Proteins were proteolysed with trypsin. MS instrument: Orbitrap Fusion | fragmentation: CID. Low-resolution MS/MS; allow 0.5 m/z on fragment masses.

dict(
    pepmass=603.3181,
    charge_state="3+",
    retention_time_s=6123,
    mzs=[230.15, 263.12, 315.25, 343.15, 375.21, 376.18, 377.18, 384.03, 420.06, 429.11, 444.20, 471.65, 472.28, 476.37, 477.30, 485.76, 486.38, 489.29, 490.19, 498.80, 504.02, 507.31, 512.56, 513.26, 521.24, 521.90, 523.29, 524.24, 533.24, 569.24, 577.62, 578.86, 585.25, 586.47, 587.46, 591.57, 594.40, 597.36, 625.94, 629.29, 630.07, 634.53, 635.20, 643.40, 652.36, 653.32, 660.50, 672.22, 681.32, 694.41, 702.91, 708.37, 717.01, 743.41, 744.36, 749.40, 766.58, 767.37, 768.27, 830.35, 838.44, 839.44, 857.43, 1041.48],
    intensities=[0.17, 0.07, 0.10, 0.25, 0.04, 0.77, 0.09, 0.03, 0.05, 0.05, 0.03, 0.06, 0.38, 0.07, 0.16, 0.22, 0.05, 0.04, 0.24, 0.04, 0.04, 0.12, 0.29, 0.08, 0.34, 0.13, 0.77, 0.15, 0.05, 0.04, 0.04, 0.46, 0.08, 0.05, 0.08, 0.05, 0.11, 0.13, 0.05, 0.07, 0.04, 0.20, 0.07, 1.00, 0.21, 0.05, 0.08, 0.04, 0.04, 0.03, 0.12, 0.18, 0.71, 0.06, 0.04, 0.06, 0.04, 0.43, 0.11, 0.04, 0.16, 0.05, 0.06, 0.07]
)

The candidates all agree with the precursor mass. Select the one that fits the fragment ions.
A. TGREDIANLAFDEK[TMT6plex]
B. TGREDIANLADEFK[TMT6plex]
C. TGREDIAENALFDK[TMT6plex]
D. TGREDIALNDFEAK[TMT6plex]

TGREDIANLADEFK[TMT6plex], listed as B. The number of matched b and y ions is 20 for A, 22 for B, 8 for C and 14 for D.

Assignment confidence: very strong
Fragment annotation: 315.25 (b3) | 376.18 (y1) | 377.18 (y1 isotope) | 429.11 (b8(2+)) | 444.20 (b4) | 485.76 (b9(2+)) | 521.24 (b10(2+)) | 523.29 (y2) | 524.24 (y2 isotope) | 533.24 (y7(2+)) | 578.86 (b11(2+)) | 597.36 (p-H2O(3+)) | 643.40 (b12(2+)) | 652.36 (y3) | 653.32 (y3 isotope) | 672.22 (b6) | 717.01 (b13(2+)) | 743.41 (b7) | 749.40 (y4-H2O) | 767.37 (y4) | 768.27 (y4 isotope) | 838.44 (y5) | 857.43 (b8) | 1041.48 (b10)